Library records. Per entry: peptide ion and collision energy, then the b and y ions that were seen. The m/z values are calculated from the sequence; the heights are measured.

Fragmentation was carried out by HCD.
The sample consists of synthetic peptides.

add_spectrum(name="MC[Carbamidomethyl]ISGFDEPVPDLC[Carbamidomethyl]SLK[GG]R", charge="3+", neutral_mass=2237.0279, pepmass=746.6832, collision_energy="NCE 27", data=[(175.12, 4, "y(1)"), (292.08, 26, "b(2)"), (389.21, 1, "y(5)^2"), (405.16, 8, "b(3)"), (417.26, 4, "y(2)"), (445.75, 3, "y(6)^2"), (492.19, 5, "b(4)"), (530.34, 3, "y(3)"), (549.22, 1, "b(5)"), (551.79, 97, "y(8)^2"), (617.37, 11, "y(4)"), (649.85, 9, "y(10)^2"), (696.28, 6, "b(6)"), (714.37, 2, "y(11)^2"), (771.88, 1, "y(12)^2"), (777.40, 15, "y(5)"), (811.31, 8, "b(7)"), (845.42, 4, "y(13)^2"), (873.93, 3, "y(14)^2"), (890.49, 12, "y(6)"), (917.44, 9, "y(15)^2"), (940.35, 32, "b(8)"), (973.99, 8, "y(16)^2"), (1005.51, 8, "y(7)"), (1054.00, 1, "y(17)^2"), (1102.57, 100, "y(8)"), (1136.48, 8, "b(10)"), (1201.64, 3, "y(9)"), (1298.69, 12, "y(10)"), (1542.76, 1, "y(12)")])

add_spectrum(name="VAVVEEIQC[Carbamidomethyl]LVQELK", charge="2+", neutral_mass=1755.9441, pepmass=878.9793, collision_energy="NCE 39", data=[(147.11, 16, "y(1)"), (171.11, 100, "b(2)"), (260.20, 19, "y(2)"), (270.18, 57, "b(3)"), (369.25, 5, "b(4)"), (389.24, 8, "y(3)"), (517.30, 20, "y(4)"), (616.37, 17, "y(5)"), (627.33, 5, "b(6)"), (729.45, 8, "y(6)"), (889.48, 12, "y(7)"), (1017.54, 6, "y(8)"), (1130.62, 5, "y(9)"), (1259.67, 3, "y(10)"), (1388.71, 3, "y(11)"), (1487.78, 1, "y(12)")])

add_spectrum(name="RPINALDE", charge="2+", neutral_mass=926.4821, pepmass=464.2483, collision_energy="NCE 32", data=[(148.06, 46, "y(1)"), (241.15, 4, "b(4)^2"), (254.16, 8, "b(2)"), (263.09, 56, "y(2)"), (276.67, 6, "b(5)^2"), (367.25, 10, "b(3)"), (376.17, 2, "y(3)"), (481.29, 33, "b(4)"), (552.33, 100, "b(5)"), (665.41, 61, "b(6)"), (780.44, 57, "b(7)")])

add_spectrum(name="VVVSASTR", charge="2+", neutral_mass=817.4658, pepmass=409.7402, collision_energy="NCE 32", data=[(175.12, 7, "y(1)"), (199.14, 36, "b(2)"), (276.17, 2, "y(2)"), (363.20, 4, "y(3)"), (434.24, 11, "y(4)"), (521.27, 52, "y(5)"), (620.34, 100, "y(6)"), (719.40, 10, "y(7)")])

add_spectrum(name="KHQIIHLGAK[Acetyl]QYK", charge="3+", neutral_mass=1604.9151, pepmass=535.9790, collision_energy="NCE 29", data=[(147.11, 7, "y(1)"), (266.16, 5, "b(2)"), (310.18, 7, "y(2)"), (379.23, 36, "b(6)^2"), (425.25, 12, "y(7)^2"), (435.77, 15, "b(7)^2"), (438.23, 4, "y(3)"), (464.28, 4, "b(8)^2"), (493.77, 18, "y(8)^2"), (499.80, 2, "b(9)^2"), (507.30, 4, "b(4)"), (550.32, 6, "y(9)^2"), (584.85, 12, "b(10)^2"), (606.86, 6, "y(10)^2"), (608.34, 5, "y(4)"), (620.39, 4, "b(5)"), (648.88, 13, "b(11)^2"), (670.89, 33, "y(11)^2"), (679.38, 8, "y(5)"), (730.41, 7, "b(12)^2"), (736.40, 62, "y(6)"), (739.42, 100, "y(12)^2"), (757.45, 10, "b(6)"), (849.48, 33, "y(7)"), (986.54, 11, "y(8)"), (1099.63, 7, "y(9)"), (1212.71, 5, "y(10)")])

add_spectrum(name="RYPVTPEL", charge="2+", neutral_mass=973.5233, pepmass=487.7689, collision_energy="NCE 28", data=[(132.10, 38, "y(1)"), (261.14, 7, "y(2)"), (320.17, 4, "b(2)"), (357.70, 4, "b(6)^2"), (358.20, 60, "y(3)"), (459.24, 6, "y(4)"), (516.29, 16, "b(4)"), (617.34, 100, "b(5)"), (714.39, 2, "b(6)"), (843.44, 45, "b(7)")])